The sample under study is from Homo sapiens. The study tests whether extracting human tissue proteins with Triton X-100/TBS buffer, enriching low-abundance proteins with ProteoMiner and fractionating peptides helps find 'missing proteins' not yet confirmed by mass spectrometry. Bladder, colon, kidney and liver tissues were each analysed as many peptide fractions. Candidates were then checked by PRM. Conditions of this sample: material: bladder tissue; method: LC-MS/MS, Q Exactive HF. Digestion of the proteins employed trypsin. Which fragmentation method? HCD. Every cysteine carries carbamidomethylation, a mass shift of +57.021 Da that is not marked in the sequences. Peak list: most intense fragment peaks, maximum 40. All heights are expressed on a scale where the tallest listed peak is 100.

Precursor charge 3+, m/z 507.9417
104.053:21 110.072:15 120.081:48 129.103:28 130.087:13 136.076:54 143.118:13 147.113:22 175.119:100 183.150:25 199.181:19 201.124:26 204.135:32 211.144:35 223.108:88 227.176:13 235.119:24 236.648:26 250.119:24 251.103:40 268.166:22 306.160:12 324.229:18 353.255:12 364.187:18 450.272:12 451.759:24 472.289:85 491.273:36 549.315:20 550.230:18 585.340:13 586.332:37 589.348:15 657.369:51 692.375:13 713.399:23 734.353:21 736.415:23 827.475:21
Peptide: SYLLSMGIANPVTR
How sure: firm
Modified residues: none; Theoretical neutral mass: 1520.8021 Da; Matched intensity: 53%; Precursor neutral mass: 1520.803 Da
Peak annotations: 175.119 (y1 +R), 472.289 (y4 +PVT), 236.648 (y4 2+), 586.332 (y5 +N), 657.369 (y6 +A), 827.475 (y8 +GI), 251.103 (b2 +SY), 364.187 (b3 +L), 734.353 (b7-H2O), 223.108 (a2), 199.181 (internal LL-CO), 201.124 (internal LS), 227.176 (internal LL), 104.053 (imm M), 136.076 (imm Y)